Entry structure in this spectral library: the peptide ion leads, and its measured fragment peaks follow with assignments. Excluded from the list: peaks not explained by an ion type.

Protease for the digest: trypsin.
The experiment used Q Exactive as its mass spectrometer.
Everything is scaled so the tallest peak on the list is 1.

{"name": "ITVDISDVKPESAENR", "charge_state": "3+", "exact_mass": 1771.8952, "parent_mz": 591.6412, "peakList": [[175.120, 0.150, "y1"], [187.145, 0.243, "a2"], [197.129, 0.133, "b2-H2O"], [215.140, 0.122, "b2"], [289.163, 0.118, "y2"], [316.152, 0.208, "internal TVD"], [431.178, 0.055, "internal DISD"], [576.278, 0.122, "y5"], [802.370, 1.000, "y7"], [930.456, 0.139, "y8"], [1029.532, 0.054, "y9"], [1231.592, 0.112, "y11"], [1459.699, 0.052, "y13"]]}
Match confidence: firm

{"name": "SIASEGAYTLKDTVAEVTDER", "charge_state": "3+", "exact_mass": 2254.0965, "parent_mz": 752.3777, "peakList": [[101.071, 0.063, "internal GA-CO"], [102.056, 0.051, "E immonium"], [129.067, 0.059, "internal GA"], [136.076, 0.620, "Y immonium"], [173.129, 1.000, "a2"], [175.119, 0.126, "y1"], [201.124, 0.314, "b2"], [217.082, 0.044, "internal SE"], [272.160, 0.053, "b3"], [274.102, 0.061, "internal SEG"], [304.162, 0.390, "y2"], [520.237, 0.061, "y4"], [619.308, 0.099, "y5"], [748.350, 0.101, "y6"], [819.385, 0.220, "y7"], [918.447, 0.052, "y8"], [1019.497, 0.173, "y9"], [1027.993, 0.046, "y19(2+)"], [1134.528, 0.225, "y10"], [1262.627, 0.201, "y11"], [1375.722, 0.052, "y12"], [1476.757, 0.064, "y13"]]}
Match confidence: firm

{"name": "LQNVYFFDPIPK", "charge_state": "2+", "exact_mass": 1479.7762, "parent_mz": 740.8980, "peakList": [[101.072, 0.037, "Q immonium"], [120.081, 0.382, "F immonium"], [129.103, 0.293, "y1-H2O"], [130.086, 0.092, "y1-NH3"], [136.076, 0.294, "Y immonium"], [147.114, 0.177, "y1"], [183.150, 0.131, "internal PI-CO"], [186.124, 0.178, "internal NV-CO"], [211.144, 0.035, "internal PI"], [214.119, 0.106, "internal NV"], [225.124, 0.190, "b2-NH3"], [226.155, 0.145, "y2-H2O"], [242.151, 0.529, "b2"], [243.109, 0.081, "internal QN"], [244.166, 1.000, "y2"], [283.146, 0.125, "internal YF-CO"], [311.139, 0.115, "internal YF"], [339.166, 0.034, "b3-NH3"], [356.194, 0.292, "b3"], [360.157, 0.093, "internal FDP"], [377.181, 0.141, "internal NVY"], [410.171, 0.067, "internal FFD"], [454.303, 0.308, "y4"], [573.233, 0.062, "internal YFFD"], [863.461, 0.049, "y7"], [1026.527, 0.091, "y8"]]}
Match confidence: firm

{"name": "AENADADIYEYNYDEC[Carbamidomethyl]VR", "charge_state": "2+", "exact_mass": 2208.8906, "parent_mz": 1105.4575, "peakList": [[102.056, 0.039, "E immonium"], [136.076, 0.082, "Y immonium"], [158.093, 0.114, "y1-NH3"], [173.092, 0.152, "a2"], [175.119, 0.210, "y1"], [186.088, 0.253, "internal NA"], [187.072, 0.084, "internal AD"], [201.087, 0.244, "b2"], [278.114, 0.059, "internal YN"], [293.113, 0.059, "internal YE"], [297.120, 0.046, "b3-H2O"], [301.116, 0.107, "internal NAD"], [302.099, 0.061, "internal DAD"], [315.130, 0.236, "b3"], [372.150, 0.057, "internal NADA"], [386.165, 0.095, "b4"], [434.220, 0.122, "y3"], [483.184, 0.049, "b5-H2O"], [484.170, 0.079, "b5-NH3"], [501.194, 0.091, "b5"], [563.261, 0.470, "y4"], [678.295, 0.095, "y5"], [687.256, 0.040, "b7"], [841.357, 0.094, "y6"], [955.394, 0.148, "y7"], [1118.463, 0.429, "y8"], [1229.485, 0.041, "y9-H2O"], [1247.495, 0.358, "y9"], [1410.565, 1.000, "y10"], [1523.653, 0.128, "y11"], [1524.668, 0.145, "y11 isotope"], [1638.696, 0.177, "y12"], [1709.690, 0.124, "y13"]]}
Match confidence: firm